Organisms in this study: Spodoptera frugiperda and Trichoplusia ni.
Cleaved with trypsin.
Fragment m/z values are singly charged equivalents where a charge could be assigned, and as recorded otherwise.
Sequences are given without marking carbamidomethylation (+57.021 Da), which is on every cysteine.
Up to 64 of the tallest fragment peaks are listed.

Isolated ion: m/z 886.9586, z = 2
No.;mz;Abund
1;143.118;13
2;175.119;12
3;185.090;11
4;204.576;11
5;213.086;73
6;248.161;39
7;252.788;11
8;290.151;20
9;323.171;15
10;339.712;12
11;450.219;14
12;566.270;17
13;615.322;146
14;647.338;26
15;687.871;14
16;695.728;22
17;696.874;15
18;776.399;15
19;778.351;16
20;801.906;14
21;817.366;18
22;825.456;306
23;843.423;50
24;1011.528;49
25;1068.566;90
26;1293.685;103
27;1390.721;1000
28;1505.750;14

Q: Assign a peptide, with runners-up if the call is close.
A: GIPDPPQGWPIPNQTR (confidence 99%)

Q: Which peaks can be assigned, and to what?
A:
- 143.118: a2
- 175.119: y1
- 185.090: int PD-CO
- 213.086: int PD
- 323.171: int PPQ
- 566.270: int PPQGW
- 615.322: y5
- 647.338: y11++
- 801.906: y14++
- 825.456: y7
- 1011.528: y8
- 1068.566: y9
- 1390.721: y12
- 1505.750: y13

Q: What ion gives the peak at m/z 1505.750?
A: m/z 1505.750 is y13: the last 13 residues (DPPQGWPIPNQTR), charge 1+.

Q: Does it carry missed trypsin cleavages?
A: None were missed.

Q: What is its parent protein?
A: SURF1-like protein (LOC113494012, A0A7E5VHY5, Trichoplusia ni), residues 246 to 261.